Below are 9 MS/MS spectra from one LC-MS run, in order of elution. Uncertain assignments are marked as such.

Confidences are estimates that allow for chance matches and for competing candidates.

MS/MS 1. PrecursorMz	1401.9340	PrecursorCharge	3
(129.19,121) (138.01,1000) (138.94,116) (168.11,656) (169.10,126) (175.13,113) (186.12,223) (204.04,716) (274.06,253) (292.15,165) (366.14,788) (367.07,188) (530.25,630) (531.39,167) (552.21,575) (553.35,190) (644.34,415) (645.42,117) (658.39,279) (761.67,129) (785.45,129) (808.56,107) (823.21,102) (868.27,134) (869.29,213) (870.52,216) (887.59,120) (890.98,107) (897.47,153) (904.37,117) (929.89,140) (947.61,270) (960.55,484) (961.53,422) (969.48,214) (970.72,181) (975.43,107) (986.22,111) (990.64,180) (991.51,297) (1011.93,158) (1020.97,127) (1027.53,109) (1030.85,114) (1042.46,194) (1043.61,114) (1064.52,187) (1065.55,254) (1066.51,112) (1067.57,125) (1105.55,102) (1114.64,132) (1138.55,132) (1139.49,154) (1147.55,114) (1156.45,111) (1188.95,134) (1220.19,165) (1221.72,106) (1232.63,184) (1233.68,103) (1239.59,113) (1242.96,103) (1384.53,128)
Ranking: no peptide assigned
Measured neutral mass: 4202.780 Da

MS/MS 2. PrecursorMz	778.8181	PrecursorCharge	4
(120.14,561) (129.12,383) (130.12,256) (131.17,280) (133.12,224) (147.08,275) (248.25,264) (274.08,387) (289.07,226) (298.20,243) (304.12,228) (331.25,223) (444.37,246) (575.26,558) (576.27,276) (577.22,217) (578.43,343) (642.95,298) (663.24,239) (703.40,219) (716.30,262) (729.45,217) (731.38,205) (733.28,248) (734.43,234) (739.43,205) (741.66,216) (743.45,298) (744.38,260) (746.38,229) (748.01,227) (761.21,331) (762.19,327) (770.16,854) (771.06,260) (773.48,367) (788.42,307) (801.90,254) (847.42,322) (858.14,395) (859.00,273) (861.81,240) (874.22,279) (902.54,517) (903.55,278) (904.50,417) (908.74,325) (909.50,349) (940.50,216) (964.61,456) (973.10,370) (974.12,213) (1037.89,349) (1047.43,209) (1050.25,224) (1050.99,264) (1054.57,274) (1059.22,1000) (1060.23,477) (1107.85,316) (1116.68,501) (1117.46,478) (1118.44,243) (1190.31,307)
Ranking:
#1 LC(cam)GAC(cam)GNFDGDQTN(deam)DWHDSQEKPAMEK isolated at M+1	70%
#2 LC(cam)GAC(cam)GNFDGDQ(deam)TNDWHDSQEKPAMEK isolated at M+1	15%
Taxon: Homo sapiens | Measured neutral mass: 3111.243 Da (M+1 peak)
Marked peaks for the leading candidate: 147.08: y1, 575.26: y5, 703.40: y6, 1047.43: y9, 743.45: y12 2+, 858.14: y14 2+, 908.74: y15 2+, 973.10: y16 2+, 1059.22: y18 2+, 1116.68: y19 2+, 1190.31: y20 2+, 274.08: b2, 331.25: b3, 733.28: b7, 902.54: b24 3+, 129.12: y1-H2O, 716.30: b7-NH3, 120.14: F immonium, 576.27: y5 13C

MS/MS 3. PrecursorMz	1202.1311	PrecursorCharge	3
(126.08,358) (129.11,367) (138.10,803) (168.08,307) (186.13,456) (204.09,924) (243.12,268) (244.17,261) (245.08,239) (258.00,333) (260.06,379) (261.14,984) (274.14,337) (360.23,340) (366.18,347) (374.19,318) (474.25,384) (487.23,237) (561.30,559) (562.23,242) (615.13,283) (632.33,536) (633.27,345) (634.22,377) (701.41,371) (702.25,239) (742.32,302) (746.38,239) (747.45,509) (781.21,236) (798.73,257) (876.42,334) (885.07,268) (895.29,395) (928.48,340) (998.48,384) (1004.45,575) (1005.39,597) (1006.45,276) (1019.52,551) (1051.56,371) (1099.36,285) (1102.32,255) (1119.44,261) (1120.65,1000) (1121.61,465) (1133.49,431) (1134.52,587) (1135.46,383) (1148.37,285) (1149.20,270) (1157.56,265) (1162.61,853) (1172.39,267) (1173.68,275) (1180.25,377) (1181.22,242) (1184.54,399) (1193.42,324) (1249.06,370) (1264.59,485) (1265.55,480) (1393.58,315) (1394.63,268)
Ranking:
#1 MQEDEFDQGNQEQEDNSNAEMEEEN(deam)ASNVNK isolated at M+1	20%
#2 MQEDEFDQ(deam)GNQEQEDNSNAEMEEEN(deam)ASNVNK	10%
#3 MQEDEFDQGNQEQ(deam)EDNSNAEMEEEN(deam)ASNVNK	10%
#4 MQEDEFDQGNQ(deam)EQEDNSNAEMEEEN(deam)ASNVNK	10%
Measured neutral mass: 3603.371 Da (M+1 peak)
Marked peaks for the leading candidate: 261.14: y2, 360.23: y3, 474.25: y4, 561.30: y5, 632.33: y6, 747.45: y7, 374.19: y7 2+, 876.42: y8, 1005.39: y9, 1134.52: y10, 1265.55: y11, 260.06: b2, 895.29: b7, 129.11: y1-H2O, 487.23: b4-NH3, 615.13: b5-H2O, 243.12: b2-NH3 or y2-H2O, 562.23: y5 13C, 1006.45: y9 13C, 1135.46: y10 13C

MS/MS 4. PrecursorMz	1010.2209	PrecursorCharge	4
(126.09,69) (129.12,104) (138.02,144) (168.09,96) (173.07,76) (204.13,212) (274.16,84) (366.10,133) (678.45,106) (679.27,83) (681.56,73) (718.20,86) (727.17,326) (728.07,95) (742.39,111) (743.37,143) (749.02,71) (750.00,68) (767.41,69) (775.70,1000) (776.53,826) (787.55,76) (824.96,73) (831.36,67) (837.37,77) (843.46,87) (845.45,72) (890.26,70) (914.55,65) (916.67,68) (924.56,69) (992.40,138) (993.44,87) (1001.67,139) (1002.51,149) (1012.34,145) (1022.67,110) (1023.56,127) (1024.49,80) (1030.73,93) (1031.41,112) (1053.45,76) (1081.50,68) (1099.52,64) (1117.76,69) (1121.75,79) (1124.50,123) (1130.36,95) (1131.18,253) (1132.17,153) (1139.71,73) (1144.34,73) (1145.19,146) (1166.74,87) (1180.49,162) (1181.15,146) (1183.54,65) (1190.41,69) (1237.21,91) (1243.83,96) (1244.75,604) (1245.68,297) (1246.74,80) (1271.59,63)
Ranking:
#1 SLPMDHPDSSQHGPPFEGQSQVQ(deam)PPPSQEATPLQQEK isolated at M+1	35%
#2 SLPMDHPDSSQHGPPFEGQSQVQPPPSQ(deam)EATPLQQEK isolated at M+1	20%
#3 SLPMDHPDSSQHGPPFEGQ(deam)SQVQPPPSQ(deam)EATPLQQEK	10%
#4 SLPMDHPDSSQ(deam)HGPPFEGQSQVQPPPSQ(deam)EATPLQQEK	5%
Measured neutral mass: 4036.854 Da (M+1 peak)
Marked peaks for the leading candidate: 742.39: y6, 843.46: y7, 914.55: y8, 678.45: y12 2+, 727.17: y13 2+, 775.70: y14 2+, 1130.36: b21 2+, 1180.49: b22 2+, 1244.75: b23 2+, 129.12: y1-H2O, 1145.19: y21-H2O 2+, 173.07: a2

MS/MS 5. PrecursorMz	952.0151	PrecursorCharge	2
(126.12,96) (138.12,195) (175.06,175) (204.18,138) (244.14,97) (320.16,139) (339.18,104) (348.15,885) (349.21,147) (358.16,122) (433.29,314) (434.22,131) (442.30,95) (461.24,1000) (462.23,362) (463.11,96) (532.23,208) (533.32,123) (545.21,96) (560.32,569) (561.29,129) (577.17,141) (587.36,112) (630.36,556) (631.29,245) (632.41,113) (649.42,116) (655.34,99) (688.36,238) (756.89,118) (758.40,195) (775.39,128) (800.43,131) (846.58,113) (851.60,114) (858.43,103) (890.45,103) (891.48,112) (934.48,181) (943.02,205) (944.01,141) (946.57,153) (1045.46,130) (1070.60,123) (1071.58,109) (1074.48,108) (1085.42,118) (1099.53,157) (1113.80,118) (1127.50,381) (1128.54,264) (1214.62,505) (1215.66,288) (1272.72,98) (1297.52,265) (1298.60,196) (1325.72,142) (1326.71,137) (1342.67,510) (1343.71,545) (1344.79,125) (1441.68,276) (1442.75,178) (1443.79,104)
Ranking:
#1 IPHLQKGC(cam)EYVFRVR isolated at M+1	99%
Mods: carbamidomethylation on C8 | Molecular formula: C86H136N26O21S | Bonds covered: 8 of 14 | Taxon: Homo sapiens | Measured neutral mass: 1902.016 Da (M+1 peak)
Marked peaks: 175.06: y1, 577.17: y4, 1128.54: y8, 1441.68: y11, 846.58: y13 2+, 348.15: b3, 461.24: b4, 934.48: b8, 532.23: b9 2+, 1325.72: b11, 560.32: y4-NH3, 1045.46: b9-H2O, 320.16: a3, 433.29: a4, 462.23: b4 13C, 1326.71: b11 13C, 1442.75: y11 13C

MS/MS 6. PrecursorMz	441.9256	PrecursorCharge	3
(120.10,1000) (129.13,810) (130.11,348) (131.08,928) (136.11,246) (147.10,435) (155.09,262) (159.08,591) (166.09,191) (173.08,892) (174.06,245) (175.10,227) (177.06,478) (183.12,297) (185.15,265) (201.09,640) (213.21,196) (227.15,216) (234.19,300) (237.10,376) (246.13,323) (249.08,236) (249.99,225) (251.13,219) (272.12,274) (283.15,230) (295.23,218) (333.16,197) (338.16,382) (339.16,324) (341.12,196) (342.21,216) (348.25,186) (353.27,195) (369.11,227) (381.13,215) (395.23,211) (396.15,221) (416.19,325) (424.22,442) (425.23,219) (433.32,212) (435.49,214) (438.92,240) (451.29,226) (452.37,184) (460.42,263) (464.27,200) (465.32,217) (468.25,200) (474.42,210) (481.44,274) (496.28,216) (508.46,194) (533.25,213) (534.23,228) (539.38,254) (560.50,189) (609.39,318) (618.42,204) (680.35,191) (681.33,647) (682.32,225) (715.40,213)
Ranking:
#1 SASLHLPKLSITG	99%
Mods: none | Molecular formula: C59H102N16O18 | Bonds covered: 6 of 12 | Taxon: Homo sapiens | Measured neutral mass: 1322.755 Da
Marked peaks: 177.06: y2, 618.42: y6, 715.40: y7, 159.08: b2, 246.13: b3, 496.28: b5, 609.39: b6, 131.08: a2, 474.42: b9 2+ or y9-H2O 2+

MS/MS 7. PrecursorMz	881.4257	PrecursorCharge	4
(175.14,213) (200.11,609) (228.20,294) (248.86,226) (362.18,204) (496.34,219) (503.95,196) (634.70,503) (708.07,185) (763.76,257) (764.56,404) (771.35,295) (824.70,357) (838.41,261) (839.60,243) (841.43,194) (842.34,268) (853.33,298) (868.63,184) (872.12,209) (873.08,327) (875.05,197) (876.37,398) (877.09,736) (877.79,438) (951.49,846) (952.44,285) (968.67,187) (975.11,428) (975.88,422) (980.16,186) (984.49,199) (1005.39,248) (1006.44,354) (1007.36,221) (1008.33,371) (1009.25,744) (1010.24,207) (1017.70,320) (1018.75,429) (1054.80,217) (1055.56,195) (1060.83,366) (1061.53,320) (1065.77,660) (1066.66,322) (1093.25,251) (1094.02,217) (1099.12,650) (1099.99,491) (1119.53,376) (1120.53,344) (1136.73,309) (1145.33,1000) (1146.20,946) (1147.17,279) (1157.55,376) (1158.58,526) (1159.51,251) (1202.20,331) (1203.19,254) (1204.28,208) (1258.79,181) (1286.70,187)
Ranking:
#1 NLNEKDYELLC(cam)LDGTRKPVEEYAN(deam)C(cam)HLAR isolated at M+1	90%
Mods: carbamidomethylation on C11, deamidation on N24 and carbamidomethylation on C25 | Molecular formula: C150H237N43O51S2 | Bonds covered: 12 of 28 | Taxon: Homo sapiens | Measured neutral mass: 3521.674 Da (M+1 peak)
Marked peaks: 175.14: y1, 496.34: y4, 248.86: y4 2+, 771.35: y6, 842.34: y7, 1005.39: y8, 951.49: y16 2+, 634.70: y16 3+, 1009.25: y17 2+, 1065.77: y18 2+, 1145.33: y19 2+, 1202.20: y20 2+, 1258.79: y21 2+, 1099.12: y27 3+, 228.20: b2, 1006.44: b8, 503.95: b8 2+, 1119.53: b9, 200.11: a2, 1136.73: y28 3+ or y19-H2O 2+, 1007.36: b8 13C

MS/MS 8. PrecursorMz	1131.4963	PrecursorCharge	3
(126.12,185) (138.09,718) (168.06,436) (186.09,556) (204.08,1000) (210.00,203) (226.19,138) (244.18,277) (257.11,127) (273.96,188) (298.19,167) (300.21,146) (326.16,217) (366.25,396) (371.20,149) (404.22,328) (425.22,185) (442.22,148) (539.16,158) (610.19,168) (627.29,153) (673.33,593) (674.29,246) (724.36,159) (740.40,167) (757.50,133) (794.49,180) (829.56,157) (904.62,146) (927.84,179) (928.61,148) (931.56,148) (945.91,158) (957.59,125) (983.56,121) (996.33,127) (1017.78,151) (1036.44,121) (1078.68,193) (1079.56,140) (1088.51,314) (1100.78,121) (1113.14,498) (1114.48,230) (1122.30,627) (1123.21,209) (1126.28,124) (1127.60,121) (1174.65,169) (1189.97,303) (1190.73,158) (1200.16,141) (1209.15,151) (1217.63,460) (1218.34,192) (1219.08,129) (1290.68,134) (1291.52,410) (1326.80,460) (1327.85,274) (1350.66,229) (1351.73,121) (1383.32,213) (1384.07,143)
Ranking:
#1 GGGQAANALAFGNSWQ(deam)EETRPGC(cam)GATEPGDC(cam)PK isolated at M+1	85%
Mods: deamidation on Q16, carbamidomethylation on C23 and carbamidomethylation on C31 | Molecular formula: C140H211N43O52S2 | Bonds covered: 12 of 32 | Taxon: Homo sapiens | Measured neutral mass: 3391.467 Da (M+1 peak)
Marked peaks: 244.18: y2, 404.22: y3, 673.33: y6, 1088.51: y19 2+, 1217.63: y22 2+, 1291.52: y23 2+, 1326.80: y24 2+, 1383.32: y25 2+, 300.21: b4, 371.20: b5, 186.09: b5 2+, 442.22: b6, 627.29: b8, 740.40: b9, 945.91: b19 2+, 226.19: y2-H2O, 425.22: b6-NH3, 539.16: b7-NH3, 610.19: b8-NH3, 794.49: b10-NH3, 757.50: b16-H2O 2+, 674.29: y6 13C

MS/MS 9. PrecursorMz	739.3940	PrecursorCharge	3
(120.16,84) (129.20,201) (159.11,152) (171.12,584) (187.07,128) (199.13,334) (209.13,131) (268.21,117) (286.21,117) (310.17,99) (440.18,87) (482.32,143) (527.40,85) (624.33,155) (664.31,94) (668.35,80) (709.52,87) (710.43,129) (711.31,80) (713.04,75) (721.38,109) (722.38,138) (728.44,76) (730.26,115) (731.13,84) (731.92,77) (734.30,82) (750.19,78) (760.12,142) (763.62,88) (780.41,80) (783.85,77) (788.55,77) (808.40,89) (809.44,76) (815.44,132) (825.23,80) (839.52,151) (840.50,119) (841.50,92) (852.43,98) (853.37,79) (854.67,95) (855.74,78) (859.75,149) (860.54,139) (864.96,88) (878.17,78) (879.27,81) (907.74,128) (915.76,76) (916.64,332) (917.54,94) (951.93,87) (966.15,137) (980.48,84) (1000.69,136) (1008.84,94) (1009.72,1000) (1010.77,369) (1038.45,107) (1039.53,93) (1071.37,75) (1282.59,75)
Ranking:
#1 VVSVLTVVHQ(deam)DWLN(deam)GKEYK	95%
Mods: deamidation on Q10 and deamidation on N14 | Molecular formula: C102H158N24O31 | Bonds covered: 12 of 18 | Taxon: Homo sapiens | Measured neutral mass: 2215.160 Da
Marked peaks: 310.17: y2, 624.33: y5, 852.43: y7, 1038.45: y8, 1282.59: y10, 710.43: y11 2+, 760.12: y12 2+, 859.75: y14 2+, 916.64: y15 2+, 966.15: y16 2+, 1009.72: y17 2+, 199.13: b2, 286.21: b3, 825.23: b15 2+, 721.38: y6-H2O, 722.38: y6-NH3, 1000.69: y17-H2O 2+, 268.21: b3-H2O, 171.12: a2, 159.11: W immonium

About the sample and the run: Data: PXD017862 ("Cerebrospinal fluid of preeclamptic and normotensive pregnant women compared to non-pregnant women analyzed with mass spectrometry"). organism=Homo sapiens. Sample details: material: cerebrospinal fluid; clinical group: non-pregnant. The digestion used trypsin. Recorded with HCD fragmentation (instrument: Orbitrap Fusion Lumos). Fragment m/z values are accurate only to about 0.5.